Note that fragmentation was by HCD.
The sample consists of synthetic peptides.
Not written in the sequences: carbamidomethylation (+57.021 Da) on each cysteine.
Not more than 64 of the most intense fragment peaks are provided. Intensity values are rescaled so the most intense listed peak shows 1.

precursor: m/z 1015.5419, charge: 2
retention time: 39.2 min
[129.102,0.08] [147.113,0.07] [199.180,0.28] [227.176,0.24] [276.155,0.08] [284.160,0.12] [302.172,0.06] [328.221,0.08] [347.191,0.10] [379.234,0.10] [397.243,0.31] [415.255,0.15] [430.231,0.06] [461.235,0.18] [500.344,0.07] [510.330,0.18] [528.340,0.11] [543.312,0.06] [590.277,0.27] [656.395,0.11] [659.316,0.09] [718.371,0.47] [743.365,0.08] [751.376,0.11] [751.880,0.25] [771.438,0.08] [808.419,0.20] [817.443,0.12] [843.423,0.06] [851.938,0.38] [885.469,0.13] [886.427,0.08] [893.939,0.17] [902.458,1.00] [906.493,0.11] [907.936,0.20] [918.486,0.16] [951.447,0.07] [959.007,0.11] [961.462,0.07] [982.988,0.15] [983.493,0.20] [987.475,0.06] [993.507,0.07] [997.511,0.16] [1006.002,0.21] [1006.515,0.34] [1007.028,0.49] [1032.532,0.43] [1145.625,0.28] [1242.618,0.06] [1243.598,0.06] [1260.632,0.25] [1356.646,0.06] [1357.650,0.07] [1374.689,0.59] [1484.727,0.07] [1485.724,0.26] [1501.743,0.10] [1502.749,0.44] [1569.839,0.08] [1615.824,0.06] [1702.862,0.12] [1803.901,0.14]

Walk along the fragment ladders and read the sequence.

A neutral mass of 2029.069 Da follows from the precursor at m/z 1015.5419 with charge 2+.

y ladder as read from the C-terminus, with water plus a proton (19.018) as the base:
y1 147.113: +128.095 = K
y2 276.155: +129.042 = E
y3 347.191: +71.036 = A
y4 461.235: +114.044 = N
y5 590.277: +129.042 = E
y6 718.371: +128.094 = K
y7 817.443: +99.072 = V
y8 918.486: +101.043 = T
y9 1032.532: +114.046 = N
y10 1145.625: +113.093 = L/I
y12 1374.689: +229.064 = a gap (could be D + N, in either order)
y13 1502.749: +128.060 = Q
y14 1615.824: +113.075 = L/I
y15 1702.862: +87.038 = S
y16 1803.901: +101.039 = T
From the last y ion to the whole peptide (MH+): 226.18 = maybe L/I + L/I

b ions: N-terminus first, starting mass one proton (1.007):
b2 227.176: +226.169 = maybe L/I + L/I
b3 328.221: +101.045 = T
b4 415.255: +87.034 = S
b5 528.340: +113.085 = L/I
b6 656.395: +128.055 = Q
b8 885.469: +229.074 = a gap (could be D + N, in either order)
b? 1569.839: +684.370 = a gap of unknown composition

Combined: (226.169 Da)TSLQ(229.074 Da)LNTVKENAEK. These steps give only the mass of each gap. Read L as L or I.

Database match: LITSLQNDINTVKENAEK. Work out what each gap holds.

226.169 Da is LI, whose residues add up to 226.168.
229.074 Da is ND, whose residues add up to 229.070.
Peptide mass: 2029.069 Da (calculated).

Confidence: 99%
Fragment annotation:
| m/z | ion |
|---|---|
| 129.102 | y1-H2O |
| 147.113 | y1 |
| 199.180 | a2 |
| 227.176 | b2 |
| 276.155 | y2 |
| 284.160 | int ITS-H2O |
| 302.172 | int ITS |
| 328.221 | b3 |
| 347.191 | y3 |
| 397.243 | b4-H2O |
| 415.255 | b4 |
| 430.231 | int TSLQ |
| 461.235 | y4 |
| 500.344 | a5 |
| 510.330 | b5-H2O |
| 528.340 | b5 |
| 590.277 | y5 |
| 656.395 | b6 |
| 718.371 | y6 |
| 743.365 | y13-NH3 2+ |
| 751.880 | y13 2+ |
| 808.419 | y14 2+ |
| 817.443 | y7 |
| 843.423 | y15-NH3 2+ |
| 851.938 | y15 2+ |
| 885.469 | b8 |
| 893.939 | y16-NH3 2+ |
| 902.458 | y16 2+ |
| 918.486 | y8 |
| 959.007 | y17 2+ |
| 1007.028 | parent-NH3 2+ |
| 1032.532 | y9 |
| 1145.625 | y10 |
| 1242.618 | y11-H2O |
| 1243.598 | y11-NH3 |
| 1260.632 | y11 |
| 1357.650 | y12-NH3 |
| 1374.689 | y12 |
| 1484.727 | y13-H2O |
| 1485.724 | y13-NH3 |
| 1502.749 | y13 |
| 1569.839 | b14 |
| 1615.824 | y14 |
| 1702.862 | y15 |
| 1803.901 | y16 |